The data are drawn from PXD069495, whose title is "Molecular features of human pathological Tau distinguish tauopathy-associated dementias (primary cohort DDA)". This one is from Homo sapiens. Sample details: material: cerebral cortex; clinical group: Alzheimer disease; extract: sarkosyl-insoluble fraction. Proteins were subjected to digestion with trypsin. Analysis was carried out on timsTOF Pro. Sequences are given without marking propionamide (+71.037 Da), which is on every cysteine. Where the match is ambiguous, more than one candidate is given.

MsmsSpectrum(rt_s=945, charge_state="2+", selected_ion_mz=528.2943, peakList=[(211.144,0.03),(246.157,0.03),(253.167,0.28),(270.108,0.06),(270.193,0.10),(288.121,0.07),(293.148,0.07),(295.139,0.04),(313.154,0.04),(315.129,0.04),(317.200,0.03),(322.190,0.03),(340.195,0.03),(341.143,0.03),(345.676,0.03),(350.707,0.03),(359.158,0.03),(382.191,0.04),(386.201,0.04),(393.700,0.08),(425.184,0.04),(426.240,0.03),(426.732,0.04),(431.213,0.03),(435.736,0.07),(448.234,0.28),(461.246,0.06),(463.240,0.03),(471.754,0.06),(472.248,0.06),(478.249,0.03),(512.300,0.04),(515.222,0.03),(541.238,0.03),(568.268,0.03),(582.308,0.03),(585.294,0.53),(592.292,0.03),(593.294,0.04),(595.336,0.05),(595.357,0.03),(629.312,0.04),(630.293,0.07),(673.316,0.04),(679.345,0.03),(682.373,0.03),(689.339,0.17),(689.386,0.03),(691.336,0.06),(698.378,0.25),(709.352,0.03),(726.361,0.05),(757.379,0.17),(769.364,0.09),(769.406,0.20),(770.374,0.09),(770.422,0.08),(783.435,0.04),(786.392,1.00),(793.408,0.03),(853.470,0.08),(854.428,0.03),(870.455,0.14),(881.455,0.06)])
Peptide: LRPPMSQAR - confident
Mods: none; Chemical formula: C44H78N16O12S; Mass error: +3.3 ppm; Share of listed intensity explained: 40%; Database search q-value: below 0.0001; Species: Homo sapiens; Order not shown by the fragments: none
Annotated peaks: y2 = 246.157, b2-NH3 = 253.167, b2 = 270.193, y7++ = 393.700, y4 = 461.246, y8-NH3++ = 463.240, y8++ = 471.754, y5 = 592.292, b5 = 595.336, b6 = 682.373, y6 = 689.339, y7-NH3 = 769.364, y7 = 786.392, b7-NH3 = 793.408, a8 = 853.470, b8 = 881.455